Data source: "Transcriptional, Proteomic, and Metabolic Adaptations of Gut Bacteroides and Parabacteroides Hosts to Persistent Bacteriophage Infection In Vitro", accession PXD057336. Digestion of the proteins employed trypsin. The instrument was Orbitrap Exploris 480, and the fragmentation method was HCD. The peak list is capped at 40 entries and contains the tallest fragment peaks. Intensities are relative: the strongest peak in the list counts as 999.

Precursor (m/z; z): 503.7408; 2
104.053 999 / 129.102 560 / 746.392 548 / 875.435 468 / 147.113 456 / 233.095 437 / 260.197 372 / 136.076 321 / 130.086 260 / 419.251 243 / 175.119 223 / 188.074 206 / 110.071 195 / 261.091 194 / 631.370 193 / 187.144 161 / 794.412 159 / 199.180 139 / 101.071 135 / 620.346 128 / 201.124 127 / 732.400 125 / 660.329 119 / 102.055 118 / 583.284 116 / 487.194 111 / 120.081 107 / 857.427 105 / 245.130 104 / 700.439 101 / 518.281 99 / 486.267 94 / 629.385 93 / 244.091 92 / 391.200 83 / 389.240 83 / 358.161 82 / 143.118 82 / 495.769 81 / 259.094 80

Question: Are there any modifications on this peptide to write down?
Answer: None to report.

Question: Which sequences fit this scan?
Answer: MEDLEELK
How sure: high, 99%

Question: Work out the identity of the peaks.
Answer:
imm. E 102.06
imm. M 104.05
y1-H2O 129.10
y1-NH3 130.09
y1 147.11
a2 233.10
int(EE) 259.09
y2 260.20
b2 261.09
int(EDL) 358.16
y3 389.24
y4 518.28
y5 631.37
y6 746.39
y7-H2O 857.43
y7 875.44

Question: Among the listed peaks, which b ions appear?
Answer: b2.

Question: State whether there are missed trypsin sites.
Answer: Missed cleavages: none.